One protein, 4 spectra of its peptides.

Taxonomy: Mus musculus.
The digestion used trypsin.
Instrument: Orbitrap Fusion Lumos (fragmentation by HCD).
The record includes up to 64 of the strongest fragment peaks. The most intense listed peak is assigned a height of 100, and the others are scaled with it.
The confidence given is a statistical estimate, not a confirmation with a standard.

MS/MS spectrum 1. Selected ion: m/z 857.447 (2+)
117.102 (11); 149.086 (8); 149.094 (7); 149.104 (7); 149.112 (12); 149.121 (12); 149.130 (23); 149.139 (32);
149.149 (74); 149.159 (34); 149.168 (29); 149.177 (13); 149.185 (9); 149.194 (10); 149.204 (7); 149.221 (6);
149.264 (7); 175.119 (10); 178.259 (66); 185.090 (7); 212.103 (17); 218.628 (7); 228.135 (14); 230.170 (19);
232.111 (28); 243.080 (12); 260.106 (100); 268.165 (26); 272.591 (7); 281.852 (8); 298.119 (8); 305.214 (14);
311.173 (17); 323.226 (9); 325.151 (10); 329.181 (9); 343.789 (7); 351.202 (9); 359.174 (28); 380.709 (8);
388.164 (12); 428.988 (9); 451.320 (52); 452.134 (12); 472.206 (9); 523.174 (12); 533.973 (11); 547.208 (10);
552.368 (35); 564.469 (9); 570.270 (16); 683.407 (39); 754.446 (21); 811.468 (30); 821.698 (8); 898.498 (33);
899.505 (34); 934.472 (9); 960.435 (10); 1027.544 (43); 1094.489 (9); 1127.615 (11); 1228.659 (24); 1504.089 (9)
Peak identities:
260.106 → b_2
451.320 → y_1
1027.544 → y_7
683.407 → y_3
552.368 → y_2
899.505 → y_6 iso1
898.498 → y_6
811.468 → y_5
232.111 → a_2
359.174 → b_3
754.446 → y_4
311.173 → internal-VQT-H2O
570.270 → b_5-H2O
305.214 → cleaved tag
388.164 → internal-C(+57.02)VQ
329.181 → internal-VQT
Rank 1: VC(+57.02)VQTVESGAMTK(+304.21), probability 99%

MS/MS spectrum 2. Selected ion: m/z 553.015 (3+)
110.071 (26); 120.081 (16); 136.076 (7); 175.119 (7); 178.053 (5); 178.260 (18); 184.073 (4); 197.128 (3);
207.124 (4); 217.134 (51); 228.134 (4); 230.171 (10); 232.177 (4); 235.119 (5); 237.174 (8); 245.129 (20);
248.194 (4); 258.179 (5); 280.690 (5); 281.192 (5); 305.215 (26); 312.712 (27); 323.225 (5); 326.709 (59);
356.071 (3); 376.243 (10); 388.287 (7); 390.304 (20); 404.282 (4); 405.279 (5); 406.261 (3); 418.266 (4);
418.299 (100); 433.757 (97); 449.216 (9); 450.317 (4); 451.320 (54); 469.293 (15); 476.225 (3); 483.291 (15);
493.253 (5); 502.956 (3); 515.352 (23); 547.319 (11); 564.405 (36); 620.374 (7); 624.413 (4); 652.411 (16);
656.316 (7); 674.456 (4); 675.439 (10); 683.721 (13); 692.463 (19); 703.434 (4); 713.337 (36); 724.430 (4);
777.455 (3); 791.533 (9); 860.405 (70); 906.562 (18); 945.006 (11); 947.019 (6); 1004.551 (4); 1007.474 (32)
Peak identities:
418.299 → b_1
433.757 → b_5^2
326.709 → b_3^2
451.320 → y_1
564.405 → y_2
110.071 → immonium H
305.215 → cleaved tag
515.352 → b_2
390.304 → a_1
692.463 → y_3
906.562 → y_5
652.411 → b_3
483.291 → b_6^2
547.319 → b_7^2
675.439 → y_3-NH3
376.243 → b_4^2
449.216 → internal-PHVD
791.533 → y_4
620.374 → y_8^2
235.119 → internal-PH
207.124 → internal-PH-CO
624.413 → a_3
674.456 → y_3-H2O
228.134 → internal-VQ
Rank 1: (+304.21)-LPHVDVQLK(+304.21), probability 99%

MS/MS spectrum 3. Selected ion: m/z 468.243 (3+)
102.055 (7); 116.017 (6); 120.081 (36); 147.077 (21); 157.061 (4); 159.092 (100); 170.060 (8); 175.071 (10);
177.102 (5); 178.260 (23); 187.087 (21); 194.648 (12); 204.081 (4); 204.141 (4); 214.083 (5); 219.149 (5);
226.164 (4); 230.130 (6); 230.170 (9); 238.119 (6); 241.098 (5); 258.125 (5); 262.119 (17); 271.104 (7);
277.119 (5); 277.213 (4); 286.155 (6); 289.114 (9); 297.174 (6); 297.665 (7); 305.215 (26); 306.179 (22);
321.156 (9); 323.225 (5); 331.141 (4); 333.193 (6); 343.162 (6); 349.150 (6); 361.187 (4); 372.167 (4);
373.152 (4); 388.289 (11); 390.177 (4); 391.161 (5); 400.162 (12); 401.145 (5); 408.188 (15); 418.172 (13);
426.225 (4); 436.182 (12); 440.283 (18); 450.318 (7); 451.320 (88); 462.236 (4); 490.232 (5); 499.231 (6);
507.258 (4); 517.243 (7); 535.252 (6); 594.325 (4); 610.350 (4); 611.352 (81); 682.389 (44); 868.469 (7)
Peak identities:
159.092 → immonium W
451.320 → y_1
611.352 → y_2
682.389 → y_3
120.081 → immonium F
305.215 → cleaved tag
306.179 → y_2^2
147.077 → a_2
262.119 → internal-GGF
408.188 → a_5
418.172 → b_5-H2O
436.182 → b_5
175.071 → b_2
289.114 → b_4
297.665 → y_2-NH3^2
868.469 → y_4
517.243 → b_6-H2O
271.104 → b_4-H2O
349.150 → internal-SGGF
286.155 → internal-VW
535.252 → b_6
230.130 → internal-WA-CO
214.083 → b_3-H2O
258.125 → internal-WA
507.258 → a_6
361.187 → internal-GGFV
462.236 → precursor-H2O^3
157.061 → b_2-H2O
594.325 → y_2-NH3
226.164 → y_1^2
426.225 → y_4-NH3^2
Rank 1: SSGGFVWAC(+57.02)K(+304.21), probability 99%

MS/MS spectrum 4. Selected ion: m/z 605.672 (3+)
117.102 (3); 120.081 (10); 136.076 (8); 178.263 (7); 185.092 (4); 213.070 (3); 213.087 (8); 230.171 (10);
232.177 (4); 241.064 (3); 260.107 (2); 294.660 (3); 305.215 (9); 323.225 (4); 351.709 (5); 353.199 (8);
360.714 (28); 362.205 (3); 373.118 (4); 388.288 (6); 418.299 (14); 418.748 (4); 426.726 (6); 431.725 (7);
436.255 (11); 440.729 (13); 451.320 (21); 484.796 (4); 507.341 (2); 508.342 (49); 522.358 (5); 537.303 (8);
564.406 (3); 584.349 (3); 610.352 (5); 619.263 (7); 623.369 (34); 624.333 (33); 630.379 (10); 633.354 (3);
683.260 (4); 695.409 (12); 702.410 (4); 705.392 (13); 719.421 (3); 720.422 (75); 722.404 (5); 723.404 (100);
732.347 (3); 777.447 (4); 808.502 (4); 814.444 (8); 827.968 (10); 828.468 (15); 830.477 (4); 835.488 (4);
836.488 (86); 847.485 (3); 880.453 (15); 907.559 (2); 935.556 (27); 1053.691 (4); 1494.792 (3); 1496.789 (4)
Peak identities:
723.404 → b_4
836.488 → b_5
720.422 → y_4
508.342 → y_2
623.369 → y_3
624.333 → b_3
360.714 → y_4^2
935.556 → b_6
451.320 → y_1
880.453 → y_5
440.729 → y_5^2
705.392 → b_4-H2O
695.409 → a_4
436.255 → b_1
305.215 → cleaved tag
213.087 → internal-PD
537.303 → b_2
431.725 → y_5-H2O^2
351.709 → y_4-H2O^2
185.092 → internal-PD-CO
373.118 → internal-C(+57.02)PD
702.410 → y_4-H2O
907.559 → a_6
260.107 → internal-VC(+57.02)
Rank 1: (+304.21)-MTSVLVC(+57.02)PDGK(+304.21), probability 99%

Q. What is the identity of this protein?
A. Isocitrate dehydrogenase [NADP], mitochondrial (Idh2, P54071).

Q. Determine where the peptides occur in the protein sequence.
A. LPHVDVQLK (72-80), SSGGFVWACK (300-309), MTSVLVCPDGK (330-340), VCVQTVESGAMTK (401-413).

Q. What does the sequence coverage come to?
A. The coverage comes to 43 of 452 residues, or 10%.